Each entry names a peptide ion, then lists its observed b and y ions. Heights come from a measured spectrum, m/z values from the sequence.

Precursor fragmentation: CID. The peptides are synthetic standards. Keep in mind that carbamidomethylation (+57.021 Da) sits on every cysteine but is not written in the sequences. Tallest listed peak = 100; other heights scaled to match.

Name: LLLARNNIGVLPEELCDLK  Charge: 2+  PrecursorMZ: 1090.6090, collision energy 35
375.224 = 3 "y3" | 535.254 = 4 "y4" | 567.398 = 3 "b5" | 636.829 = 1 "y11++" | 637.901 = 1 "b12++" | 648.339 = 8 "y5" | 681.441 = 4 "b6" | 777.381 = 9 "y6" | 795.484 = 8 "b7" | 807.414 = 6 "y14++" |
885.464 = 8 "y15++" | 903.501 = 3 "b16++" | 906.424 = 3 "y7" | 908.568 = 19 "b8" | 920.983 = 9 "y16++" | 961.014 = 6 "b17++" | 965.589 = 4 "b9" | 977.525 = 6 "y17++" | 1003.477 = 67 "y8" | 1017.556 = 10 "b18++" |
1034.067 = 4 "y18++" | 1064.657 = 53 "b10" | 1116.561 = 27 "y9" | 1177.742 = 100 "b11" | 1215.629 = 3 "y10" | 1272.650 = 18 "y11" | 1274.794 = 3 "b12" | 1385.734 = 4 "y12" | 1403.837 = 10 "b13" | 1499.777 = 4 "y13" |
1532.880 = 18 "b14" | 1613.820 = 4 "y14" | 1645.964 = 8 "b15" | 1805.994 = 3 "b16" | 1921.021 = 36 "b17"

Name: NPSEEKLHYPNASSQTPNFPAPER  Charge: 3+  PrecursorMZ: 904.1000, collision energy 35
299.135 = 3 "b3" | 343.161 = 3 "b6++" | 358.690 = 5 "y6++" | 399.703 = 4 "b7++" | 401.214 = 14 "y3" | 415.711 = 4 "y7++" | 428.178 = 19 "b4" | 464.238 = 10 "y8++" | 468.233 = 4 "b8++" | 472.251 = 10 "y4" |
514.762 = 5 "y9++" | 549.764 = 4 "b9++" | 557.220 = 10 "b5" | 569.304 = 48 "y5" | 578.791 = 5 "y10++" | 598.291 = 7 "b10++" | 622.307 = 4 "y11++" | 655.312 = 10 "b11++" | 665.823 = 8 "y12++" | 685.315 = 10 "b6" |
690.831 = 11 "b12++" | 701.341 = 22 "y13++" | 716.373 = 19 "y6" | 734.347 = 10 "b13++" | 758.363 = 21 "y14++" | 777.863 = 14 "b14++" | 798.399 = 36 "b7" | 806.889 = 23 "y15++" | 830.416 = 25 "y7" | 841.892 = 62 "b15++" |
888.421 = 45 "y16++" | 892.416 = 85 "b16++" | 927.468 = 100 "y8" | 935.458 = 18 "b8" | 956.950 = 10 "y17++" | 997.964 = 5 "b18++" | 1013.492 = 8 "y18++" | 1028.516 = 32 "y9" | 1071.498 = 29 "b19++" | 1077.540 = 12 "y19++" |
1098.521 = 33 "b9" | 1120.024 = 7 "b20++" | 1155.543 = 18 "b21++" | 1156.575 = 19 "y10" | 1195.574 = 4 "b10" | 1206.583 = 19 "y21++" | 1243.607 = 11 "y11" | 1250.099 = 3 "y22++" | 1268.591 = 14 "b23++" | 1298.625 = 3 "y23++" |
1309.617 = 1 "b11" | 1330.639 = 12 "y12" | 1380.654 = 5 "b12" | 1401.676 = 5 "y13" | 1467.686 = 1 "b13" | 1515.719 = 4 "y14" | 1612.771 = 4 "y15" | 1783.825 = 3 "b16"

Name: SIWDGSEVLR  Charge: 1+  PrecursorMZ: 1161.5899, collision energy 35
387.203 = 5 "b3" | 660.367 = 100 "y6" | 775.326 = 4 "b7" | 874.394 = 1 "b8" | 961.474 = 2 "y8"